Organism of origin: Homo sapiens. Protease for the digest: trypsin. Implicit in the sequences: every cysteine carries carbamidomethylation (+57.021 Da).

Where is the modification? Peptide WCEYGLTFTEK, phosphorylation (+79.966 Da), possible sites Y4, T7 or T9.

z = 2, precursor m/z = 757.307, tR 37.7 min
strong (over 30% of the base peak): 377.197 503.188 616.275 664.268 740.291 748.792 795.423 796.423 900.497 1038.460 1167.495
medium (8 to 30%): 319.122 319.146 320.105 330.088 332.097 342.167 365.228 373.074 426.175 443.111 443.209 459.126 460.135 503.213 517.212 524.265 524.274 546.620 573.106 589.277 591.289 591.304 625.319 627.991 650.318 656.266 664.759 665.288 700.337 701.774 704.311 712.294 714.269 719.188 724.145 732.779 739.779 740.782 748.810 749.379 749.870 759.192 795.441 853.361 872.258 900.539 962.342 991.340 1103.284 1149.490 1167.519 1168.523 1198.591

The modification lies on Y4, hence WCEY[+79.9663]GLTFTEK. The fragment evidence, y5 at 625.319, b4 at 719.188 and y7 at 795.423, agrees with Y4 but not with T7. Ion evidence (y4 at 524.274, y5 at 625.319 and y7 at 795.423) fits Y4, not T9.

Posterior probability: 99%
Peak annotations:
319.122,a2
524.274,y4
625.319,y5
664.268,y10 2+
719.188,b4
748.792,prec-NH3 2+
795.423,y7
1038.460,y8
1149.490,y9-H2O
1167.495,y9